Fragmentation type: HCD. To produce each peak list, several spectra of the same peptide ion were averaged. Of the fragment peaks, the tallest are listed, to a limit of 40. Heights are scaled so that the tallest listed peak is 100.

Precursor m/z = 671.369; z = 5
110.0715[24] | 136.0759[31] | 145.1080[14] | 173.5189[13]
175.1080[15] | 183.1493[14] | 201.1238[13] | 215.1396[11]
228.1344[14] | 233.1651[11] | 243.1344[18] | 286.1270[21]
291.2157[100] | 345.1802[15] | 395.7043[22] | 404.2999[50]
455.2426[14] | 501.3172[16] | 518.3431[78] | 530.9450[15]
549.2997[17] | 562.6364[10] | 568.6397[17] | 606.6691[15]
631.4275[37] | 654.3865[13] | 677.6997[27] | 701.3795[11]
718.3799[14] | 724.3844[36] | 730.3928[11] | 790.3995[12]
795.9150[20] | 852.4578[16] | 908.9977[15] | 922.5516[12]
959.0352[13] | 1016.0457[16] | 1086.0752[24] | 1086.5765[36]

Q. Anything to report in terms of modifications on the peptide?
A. Yes. Reportable: an iTRAQ 4-plex tag on the N-terminus and an iTRAQ 4-plex tag on K27.

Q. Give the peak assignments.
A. y1 291.2157 | y2 404.2999 | y3 518.3431 | y4 631.4275 | y7 922.5516 | b2 455.2426 | b4^2 345.1802 | b5 790.3995 | b5^2 395.7043 | b12^2 795.9150 | b12^3 530.9450 | b13^2 852.4578 | b13^3 568.6397 | b14^2 908.9977 | b16^2 1016.0457 | b16^3 677.6997 | b17^3 701.3795 | b18^3 730.3928 | y3-NH3 501.3172 | b11-H2O^2 718.3799 | b18-H2O^2 1086.0752 | b18-NH3^2 1086.5765 | internal-SL 201.1238 | internal-LE-CO 215.1396 | internal-LN 228.1344 | internal-LE 243.1344 | immonium H 110.0715 | immonium Y 136.0759 | tag ion 145.1080

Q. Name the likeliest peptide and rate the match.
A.
  [+144.1021]-FYPHTPLNEPIHLLVDASLESGFLNIK[+144.1021] (very high)

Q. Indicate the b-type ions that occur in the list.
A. b2, b4, b5, b12, b13, b14, b16, b17 and b18.